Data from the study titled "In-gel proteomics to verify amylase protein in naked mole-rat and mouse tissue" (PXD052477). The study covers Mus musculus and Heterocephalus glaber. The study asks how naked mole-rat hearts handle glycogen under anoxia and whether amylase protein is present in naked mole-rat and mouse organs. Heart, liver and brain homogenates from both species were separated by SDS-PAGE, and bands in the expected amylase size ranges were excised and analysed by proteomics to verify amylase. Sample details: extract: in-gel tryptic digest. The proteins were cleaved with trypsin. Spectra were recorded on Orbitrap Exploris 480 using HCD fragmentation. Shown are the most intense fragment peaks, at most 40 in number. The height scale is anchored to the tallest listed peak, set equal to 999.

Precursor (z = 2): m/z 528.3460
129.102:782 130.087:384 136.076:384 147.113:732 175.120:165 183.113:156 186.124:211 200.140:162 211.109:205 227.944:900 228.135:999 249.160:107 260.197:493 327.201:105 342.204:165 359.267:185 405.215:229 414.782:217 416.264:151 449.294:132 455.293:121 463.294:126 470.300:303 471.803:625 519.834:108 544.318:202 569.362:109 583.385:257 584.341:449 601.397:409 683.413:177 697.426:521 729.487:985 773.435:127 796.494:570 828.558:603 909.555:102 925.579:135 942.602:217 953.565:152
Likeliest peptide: LNVKEIVLK
Certainty: confident
Modifications: none | Molecular formula: C49H90N12O13 | Calculated mass: 1054.6750 Da | Precursor error: +2.3 ppm
Annotated peaks: y1-H2O (129.102); y1-NH3 (130.087); y1 (147.113); a2 (200.140); b2-NH3 (211.109); b2 (228.135); y2 (260.197); b3 (327.201); internal EIV (342.204); y3 (359.267); y7 2+ (414.782); y8-NH3 2+ (463.294); internal VKEI (470.300); y8 2+ (471.803); precursor-NH3 2+ (519.834); y5-H2O (583.385); b5 (584.341); y5 (601.397); b6 (697.426); y6 (729.487); b7 (796.494); y7 (828.558); y8-NH3 (925.579); y8 (942.602)